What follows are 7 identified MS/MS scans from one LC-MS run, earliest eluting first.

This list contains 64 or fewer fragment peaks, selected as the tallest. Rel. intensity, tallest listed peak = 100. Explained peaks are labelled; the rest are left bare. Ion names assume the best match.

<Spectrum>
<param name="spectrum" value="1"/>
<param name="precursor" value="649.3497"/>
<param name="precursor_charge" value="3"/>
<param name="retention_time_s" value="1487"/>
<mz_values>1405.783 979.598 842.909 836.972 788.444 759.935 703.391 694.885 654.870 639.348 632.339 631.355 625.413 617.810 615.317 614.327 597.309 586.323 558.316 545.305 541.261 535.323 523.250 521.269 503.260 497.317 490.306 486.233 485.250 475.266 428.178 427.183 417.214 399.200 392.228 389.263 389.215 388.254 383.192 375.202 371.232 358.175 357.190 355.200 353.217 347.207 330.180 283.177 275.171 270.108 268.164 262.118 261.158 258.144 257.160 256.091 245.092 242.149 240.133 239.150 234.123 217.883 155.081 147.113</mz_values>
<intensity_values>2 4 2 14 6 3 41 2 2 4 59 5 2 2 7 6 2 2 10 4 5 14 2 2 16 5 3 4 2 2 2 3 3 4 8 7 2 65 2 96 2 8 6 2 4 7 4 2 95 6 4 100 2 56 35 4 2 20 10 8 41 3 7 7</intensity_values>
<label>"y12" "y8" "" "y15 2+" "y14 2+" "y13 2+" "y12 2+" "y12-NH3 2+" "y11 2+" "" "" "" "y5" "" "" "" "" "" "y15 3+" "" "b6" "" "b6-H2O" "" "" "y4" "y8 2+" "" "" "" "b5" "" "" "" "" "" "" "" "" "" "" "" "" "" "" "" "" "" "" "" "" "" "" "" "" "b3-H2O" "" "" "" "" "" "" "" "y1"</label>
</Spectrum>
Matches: {"ASDPGLPAEEPKEKPPRK": "very likely, 90%"}

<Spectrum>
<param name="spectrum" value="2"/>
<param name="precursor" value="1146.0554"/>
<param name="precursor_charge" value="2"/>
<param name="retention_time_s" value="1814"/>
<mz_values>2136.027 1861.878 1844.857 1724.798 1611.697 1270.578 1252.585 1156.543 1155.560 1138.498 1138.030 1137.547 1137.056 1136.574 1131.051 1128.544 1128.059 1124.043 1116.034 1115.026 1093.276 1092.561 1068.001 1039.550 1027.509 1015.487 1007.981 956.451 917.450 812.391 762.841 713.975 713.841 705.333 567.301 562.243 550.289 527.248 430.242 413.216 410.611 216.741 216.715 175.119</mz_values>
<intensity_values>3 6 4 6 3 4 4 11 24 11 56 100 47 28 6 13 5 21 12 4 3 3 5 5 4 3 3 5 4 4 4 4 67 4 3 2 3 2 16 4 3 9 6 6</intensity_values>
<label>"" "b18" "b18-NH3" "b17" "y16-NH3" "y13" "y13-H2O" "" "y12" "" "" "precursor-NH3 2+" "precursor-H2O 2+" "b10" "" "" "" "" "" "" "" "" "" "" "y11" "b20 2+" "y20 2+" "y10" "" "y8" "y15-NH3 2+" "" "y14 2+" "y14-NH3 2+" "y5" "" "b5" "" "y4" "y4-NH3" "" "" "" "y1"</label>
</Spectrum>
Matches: {"IYTTALSDRDQAGSSTGHPASR": "near certain, 99%"}

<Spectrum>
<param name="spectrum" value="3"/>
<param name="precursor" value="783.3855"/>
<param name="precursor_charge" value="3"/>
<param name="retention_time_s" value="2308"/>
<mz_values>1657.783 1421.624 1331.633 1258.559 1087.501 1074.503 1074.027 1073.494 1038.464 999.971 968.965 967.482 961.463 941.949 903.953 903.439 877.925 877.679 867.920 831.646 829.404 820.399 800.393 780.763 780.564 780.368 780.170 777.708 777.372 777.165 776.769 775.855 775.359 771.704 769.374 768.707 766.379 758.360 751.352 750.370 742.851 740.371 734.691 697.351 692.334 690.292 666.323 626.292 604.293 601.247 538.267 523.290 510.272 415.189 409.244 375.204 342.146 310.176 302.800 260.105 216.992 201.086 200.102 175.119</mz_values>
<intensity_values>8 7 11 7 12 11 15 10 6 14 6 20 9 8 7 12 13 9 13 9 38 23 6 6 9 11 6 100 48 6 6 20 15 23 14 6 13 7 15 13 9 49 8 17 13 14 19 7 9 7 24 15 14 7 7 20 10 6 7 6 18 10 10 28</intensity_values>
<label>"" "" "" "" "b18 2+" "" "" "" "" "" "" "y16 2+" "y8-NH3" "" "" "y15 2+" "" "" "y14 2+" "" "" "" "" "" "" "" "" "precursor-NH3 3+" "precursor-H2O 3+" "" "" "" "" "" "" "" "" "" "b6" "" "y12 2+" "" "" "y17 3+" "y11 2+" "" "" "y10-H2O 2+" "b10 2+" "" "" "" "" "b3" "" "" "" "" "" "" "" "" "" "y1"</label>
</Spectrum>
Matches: {"EERQAHLTNQYMQRMASVR": "very likely, 90%"}

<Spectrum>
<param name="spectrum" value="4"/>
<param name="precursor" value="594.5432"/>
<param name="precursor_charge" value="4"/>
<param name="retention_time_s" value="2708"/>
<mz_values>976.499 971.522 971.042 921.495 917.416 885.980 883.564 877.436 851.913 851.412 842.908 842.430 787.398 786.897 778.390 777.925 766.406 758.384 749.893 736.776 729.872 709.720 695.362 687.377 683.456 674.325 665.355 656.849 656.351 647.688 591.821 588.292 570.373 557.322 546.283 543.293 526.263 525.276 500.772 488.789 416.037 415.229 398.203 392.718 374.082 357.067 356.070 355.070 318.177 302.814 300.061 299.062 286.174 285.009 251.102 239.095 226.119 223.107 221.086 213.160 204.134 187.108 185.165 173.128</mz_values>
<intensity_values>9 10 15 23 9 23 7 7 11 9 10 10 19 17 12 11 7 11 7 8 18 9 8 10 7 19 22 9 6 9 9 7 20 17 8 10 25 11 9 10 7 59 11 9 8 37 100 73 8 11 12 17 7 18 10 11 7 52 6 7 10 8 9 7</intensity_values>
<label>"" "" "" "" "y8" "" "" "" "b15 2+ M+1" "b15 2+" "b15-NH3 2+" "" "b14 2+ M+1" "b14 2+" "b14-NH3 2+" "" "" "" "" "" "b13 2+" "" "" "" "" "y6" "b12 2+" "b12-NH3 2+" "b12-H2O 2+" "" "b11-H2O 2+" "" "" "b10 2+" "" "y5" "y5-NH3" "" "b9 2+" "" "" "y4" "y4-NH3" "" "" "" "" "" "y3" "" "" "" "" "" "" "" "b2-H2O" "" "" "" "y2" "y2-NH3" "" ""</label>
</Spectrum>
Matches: {"KDSLGTREILSEENEMQPNGK": "near certain, 99%"}

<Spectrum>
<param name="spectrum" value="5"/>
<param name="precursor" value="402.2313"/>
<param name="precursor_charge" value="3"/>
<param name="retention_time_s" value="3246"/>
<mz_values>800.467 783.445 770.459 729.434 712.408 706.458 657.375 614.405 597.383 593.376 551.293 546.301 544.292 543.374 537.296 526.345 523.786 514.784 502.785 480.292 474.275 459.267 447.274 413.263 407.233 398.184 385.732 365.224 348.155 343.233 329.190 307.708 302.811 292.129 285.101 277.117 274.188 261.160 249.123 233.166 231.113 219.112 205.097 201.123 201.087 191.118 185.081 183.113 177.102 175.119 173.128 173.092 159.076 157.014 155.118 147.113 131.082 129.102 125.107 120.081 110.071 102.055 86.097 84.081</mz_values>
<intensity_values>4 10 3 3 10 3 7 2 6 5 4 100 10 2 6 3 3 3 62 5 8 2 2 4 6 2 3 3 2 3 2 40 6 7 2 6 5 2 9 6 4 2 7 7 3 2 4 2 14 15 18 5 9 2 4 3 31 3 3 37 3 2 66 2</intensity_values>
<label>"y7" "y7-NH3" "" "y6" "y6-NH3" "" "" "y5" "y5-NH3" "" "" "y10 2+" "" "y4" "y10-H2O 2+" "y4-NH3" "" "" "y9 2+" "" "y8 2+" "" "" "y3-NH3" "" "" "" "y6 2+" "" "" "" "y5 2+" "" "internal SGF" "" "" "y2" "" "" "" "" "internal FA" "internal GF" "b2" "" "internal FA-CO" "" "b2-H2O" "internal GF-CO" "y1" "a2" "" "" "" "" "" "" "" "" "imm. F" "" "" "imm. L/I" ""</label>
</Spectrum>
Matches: {"LSGFADALRVR": "near certain, 99%"}

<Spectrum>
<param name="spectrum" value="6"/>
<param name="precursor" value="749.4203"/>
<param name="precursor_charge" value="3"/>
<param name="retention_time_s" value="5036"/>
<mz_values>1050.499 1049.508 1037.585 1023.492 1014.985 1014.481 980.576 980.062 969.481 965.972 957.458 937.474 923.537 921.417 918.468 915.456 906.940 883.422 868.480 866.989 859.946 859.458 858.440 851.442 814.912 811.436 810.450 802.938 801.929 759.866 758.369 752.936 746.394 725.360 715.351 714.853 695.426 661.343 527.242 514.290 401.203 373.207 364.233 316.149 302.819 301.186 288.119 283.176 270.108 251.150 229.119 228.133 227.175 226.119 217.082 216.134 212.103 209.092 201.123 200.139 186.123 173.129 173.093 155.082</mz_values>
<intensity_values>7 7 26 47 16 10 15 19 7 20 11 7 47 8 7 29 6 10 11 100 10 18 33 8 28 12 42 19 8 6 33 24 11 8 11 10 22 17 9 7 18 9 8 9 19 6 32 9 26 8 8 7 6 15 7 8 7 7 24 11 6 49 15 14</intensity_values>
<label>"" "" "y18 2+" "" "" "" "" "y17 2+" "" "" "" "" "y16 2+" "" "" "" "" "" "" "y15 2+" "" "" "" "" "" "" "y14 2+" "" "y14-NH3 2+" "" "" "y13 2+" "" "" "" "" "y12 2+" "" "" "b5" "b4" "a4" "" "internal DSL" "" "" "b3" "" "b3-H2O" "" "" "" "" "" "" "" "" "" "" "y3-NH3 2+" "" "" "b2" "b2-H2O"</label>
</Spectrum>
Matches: {"ATDLLLDDSLVSLFGNRRLK": "very likely, 90%"}

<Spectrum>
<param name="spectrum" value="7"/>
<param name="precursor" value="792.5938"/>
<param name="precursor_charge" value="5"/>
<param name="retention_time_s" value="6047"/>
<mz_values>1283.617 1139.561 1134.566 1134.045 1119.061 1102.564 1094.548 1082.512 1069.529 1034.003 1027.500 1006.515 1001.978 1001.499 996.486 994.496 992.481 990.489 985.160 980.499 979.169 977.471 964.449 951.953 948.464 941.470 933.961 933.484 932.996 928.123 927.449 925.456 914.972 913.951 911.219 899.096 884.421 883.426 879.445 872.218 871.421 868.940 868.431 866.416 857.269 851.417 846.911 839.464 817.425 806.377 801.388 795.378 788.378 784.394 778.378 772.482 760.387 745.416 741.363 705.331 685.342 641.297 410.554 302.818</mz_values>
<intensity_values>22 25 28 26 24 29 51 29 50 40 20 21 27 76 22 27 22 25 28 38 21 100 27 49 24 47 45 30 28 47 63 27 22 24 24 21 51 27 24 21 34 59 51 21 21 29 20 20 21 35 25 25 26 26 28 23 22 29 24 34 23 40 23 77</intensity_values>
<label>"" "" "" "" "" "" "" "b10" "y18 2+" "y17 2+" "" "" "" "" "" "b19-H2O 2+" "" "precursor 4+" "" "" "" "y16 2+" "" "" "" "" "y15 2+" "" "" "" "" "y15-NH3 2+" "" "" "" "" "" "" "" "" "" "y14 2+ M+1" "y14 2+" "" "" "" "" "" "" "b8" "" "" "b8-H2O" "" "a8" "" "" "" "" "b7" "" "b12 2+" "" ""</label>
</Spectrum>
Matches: {"SRGM[Oxidation]GTVTFEQAIEAVQAISMFNGQFLFDRPMHVK": "very likely, 90%"}

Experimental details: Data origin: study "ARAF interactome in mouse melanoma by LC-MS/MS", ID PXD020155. The specimen is from Mus musculus. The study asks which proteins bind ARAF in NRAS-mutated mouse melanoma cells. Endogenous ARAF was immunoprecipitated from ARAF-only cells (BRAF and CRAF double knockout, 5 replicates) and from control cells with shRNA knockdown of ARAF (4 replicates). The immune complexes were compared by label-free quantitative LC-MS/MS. The protein sample was treated with trypsin for digestion. Instrument used: Q Exactive HF-X. Fragmentation used: HCD.